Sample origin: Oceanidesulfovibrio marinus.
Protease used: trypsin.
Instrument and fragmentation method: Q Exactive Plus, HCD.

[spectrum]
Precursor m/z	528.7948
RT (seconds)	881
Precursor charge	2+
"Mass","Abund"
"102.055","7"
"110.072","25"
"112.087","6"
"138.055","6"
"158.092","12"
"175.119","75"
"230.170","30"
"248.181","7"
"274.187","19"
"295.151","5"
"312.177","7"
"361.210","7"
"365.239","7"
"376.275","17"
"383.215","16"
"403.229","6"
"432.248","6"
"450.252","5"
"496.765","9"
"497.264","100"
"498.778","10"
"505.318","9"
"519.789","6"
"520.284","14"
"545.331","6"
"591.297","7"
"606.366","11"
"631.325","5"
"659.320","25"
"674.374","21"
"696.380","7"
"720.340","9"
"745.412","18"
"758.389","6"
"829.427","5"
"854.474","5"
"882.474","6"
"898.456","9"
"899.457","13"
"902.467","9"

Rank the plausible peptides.
  [TMT6plex]-MALEAHR, 99%

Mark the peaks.
102.055 E immonium | 110.072 H immonium | 112.087 R-NH3 immonium | 158.092 y1-NH3 | 175.119 y1 | 230.170 tag ion | 295.151 y2-NH3 | 312.177 y2 | 361.210 b1 | 383.215 y3 | 432.248 b2 | 519.789 precursor-H2O^2 | 520.284 precursor-NH3^2 | 545.331 b3 | 674.374 b4 | 696.380 y6 | 745.412 b5 | 854.474 a6 | 882.474 b6

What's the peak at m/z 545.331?
It is b3 at m/z 545.331: the first 3 residues (MAL), charge 1+.